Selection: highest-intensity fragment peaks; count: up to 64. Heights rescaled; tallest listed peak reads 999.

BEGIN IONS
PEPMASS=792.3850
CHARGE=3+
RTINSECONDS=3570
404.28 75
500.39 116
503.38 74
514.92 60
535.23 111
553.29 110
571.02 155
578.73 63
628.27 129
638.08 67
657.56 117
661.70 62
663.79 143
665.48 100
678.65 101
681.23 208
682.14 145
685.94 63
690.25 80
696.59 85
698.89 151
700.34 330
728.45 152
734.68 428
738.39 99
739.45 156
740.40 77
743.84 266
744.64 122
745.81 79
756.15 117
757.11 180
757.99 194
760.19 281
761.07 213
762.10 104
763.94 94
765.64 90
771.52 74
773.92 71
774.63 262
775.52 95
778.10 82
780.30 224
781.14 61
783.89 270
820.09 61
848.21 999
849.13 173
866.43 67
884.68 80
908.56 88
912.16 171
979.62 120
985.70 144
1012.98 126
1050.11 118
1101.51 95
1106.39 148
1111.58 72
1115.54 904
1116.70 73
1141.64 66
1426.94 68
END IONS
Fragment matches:
mz,ion
553.29,y4
681.23,y5
780.30,y6
908.56,y7
979.62,y8
500.39,b3
628.27,b4
698.89,b10 2+
734.68,b11 2+
848.21,b13 2+
912.16,b14 2+
985.70,b15 2+
535.23,y4-H2O
738.39,b5-H2O
739.45,b5-NH3
866.43,b6-H2O
740.40,b5-NH3 13C
781.14,y6 13C
Candidate: (+229.16)-QAAQQQQQQQAQVQM(+15.99)QMQ
Posterior probability: 75%
Not ruled out: (+229.16)-QAAQQQQQQQAQVQMQM(+15.99)Q (confidence 15%)
From protein: Uncharacterized protein (PAPYR_5337, A0ABQ8UHU9)
Measured neutral mass: 2374.133 Da

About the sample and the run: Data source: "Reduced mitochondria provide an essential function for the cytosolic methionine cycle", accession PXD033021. Sample organism: Paratrimastix pyriformis. Sample details: material: cells; tmt channels: differential centrifugation subcellular fractions (LOPIT). Proteins were proteolysed with trypsin. Peptides were fragmented with CID and the spectra were recorded on Orbitrap Fusion. Fragment tolerance: 0.5 m/z.